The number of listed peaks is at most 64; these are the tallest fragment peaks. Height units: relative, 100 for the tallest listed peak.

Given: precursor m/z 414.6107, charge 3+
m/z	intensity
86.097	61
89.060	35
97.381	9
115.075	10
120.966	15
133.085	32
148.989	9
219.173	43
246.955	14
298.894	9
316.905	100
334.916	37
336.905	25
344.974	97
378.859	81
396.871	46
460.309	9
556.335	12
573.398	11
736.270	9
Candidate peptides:
1. SKLNIILSLLK	good
Modifications: none | Theoretical neutral mass: 1240.8119 Da | Precursor error: -1.3 ppm | Explained intensity: 14% | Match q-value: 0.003 | Species: Saccharomyces cerevisiae | Precursor neutral mass: 1240.810 Da | Order not fixed by the main ion series: S1-I5, S8-K11
Ions assigned: 460.309 = y4; 573.398 = y5; 556.335 = b5; 86.097 = L/I immonium

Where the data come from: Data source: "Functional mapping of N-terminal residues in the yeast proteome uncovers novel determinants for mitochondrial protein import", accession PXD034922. Biological source: Saccharomyces cerevisiae. Sample conditions: strain: BY4741; material: cells; genotype: NAT3-protein A tagged; treatment: bait Nat3p (NatB); extract: IgG affinity purification of translating ribosomes (sel-TRAP). The peptides come from proteins digested with trypsin. Precursors were fragmented using HCD; instrument: Q Exactive.